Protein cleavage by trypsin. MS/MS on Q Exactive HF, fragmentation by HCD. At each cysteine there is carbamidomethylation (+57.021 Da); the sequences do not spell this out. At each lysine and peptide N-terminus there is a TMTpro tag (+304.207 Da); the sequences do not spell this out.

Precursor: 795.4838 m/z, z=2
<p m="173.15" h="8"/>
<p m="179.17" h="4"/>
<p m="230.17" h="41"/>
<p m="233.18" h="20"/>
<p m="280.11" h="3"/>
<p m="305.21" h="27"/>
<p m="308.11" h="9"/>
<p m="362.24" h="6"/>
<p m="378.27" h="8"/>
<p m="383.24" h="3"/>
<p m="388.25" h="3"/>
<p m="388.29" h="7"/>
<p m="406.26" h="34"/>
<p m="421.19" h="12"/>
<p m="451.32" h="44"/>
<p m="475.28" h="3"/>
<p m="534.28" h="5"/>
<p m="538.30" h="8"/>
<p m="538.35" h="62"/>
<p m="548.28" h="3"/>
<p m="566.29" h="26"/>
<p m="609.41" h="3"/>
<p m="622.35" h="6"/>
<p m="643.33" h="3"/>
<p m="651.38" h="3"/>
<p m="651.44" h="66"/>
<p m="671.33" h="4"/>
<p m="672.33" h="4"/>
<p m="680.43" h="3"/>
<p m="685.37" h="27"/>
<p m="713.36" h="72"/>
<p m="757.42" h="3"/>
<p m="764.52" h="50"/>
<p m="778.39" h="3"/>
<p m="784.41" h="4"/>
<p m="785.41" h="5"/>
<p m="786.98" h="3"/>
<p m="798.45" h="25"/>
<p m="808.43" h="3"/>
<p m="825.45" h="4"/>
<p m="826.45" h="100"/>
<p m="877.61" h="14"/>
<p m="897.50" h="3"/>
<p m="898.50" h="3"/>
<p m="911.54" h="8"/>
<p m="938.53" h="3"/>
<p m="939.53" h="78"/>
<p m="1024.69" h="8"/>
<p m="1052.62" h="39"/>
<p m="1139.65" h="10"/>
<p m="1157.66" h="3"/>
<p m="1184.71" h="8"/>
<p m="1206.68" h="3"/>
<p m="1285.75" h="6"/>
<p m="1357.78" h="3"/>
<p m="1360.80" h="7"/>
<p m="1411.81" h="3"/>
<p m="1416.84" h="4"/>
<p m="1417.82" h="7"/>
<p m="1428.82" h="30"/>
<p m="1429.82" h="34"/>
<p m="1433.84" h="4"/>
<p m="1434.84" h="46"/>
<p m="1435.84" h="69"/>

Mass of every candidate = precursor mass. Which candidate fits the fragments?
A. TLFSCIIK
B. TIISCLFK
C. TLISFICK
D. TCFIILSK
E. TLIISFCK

Answer: D
Matched b and y ions per candidate: 4 for A, 4 for B, 4 for C, 13 for D and 4 for E.

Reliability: 99%
Peak identities: 280.11 (CF-CO internal), 305.21 (whole tag), 308.11 (CF internal), 378.27 (a1), 406.26 (b1), 421.19 (CFI internal), 451.32 (y1), 534.28 (CFII internal), 538.30 (a2), 538.35 (y2), 548.28 (b2-H2O), 566.29 (b2), 651.44 (y3), 685.37 (a3), 713.36 (b3), 764.52 (y4), 798.45 (a4), 808.43 (b4-H2O), 826.45 (b4), 877.61 (y5), 911.54 (a5), 939.53 (b5), 1052.62 (b6), 1139.65 (b7), 1184.71 (y7)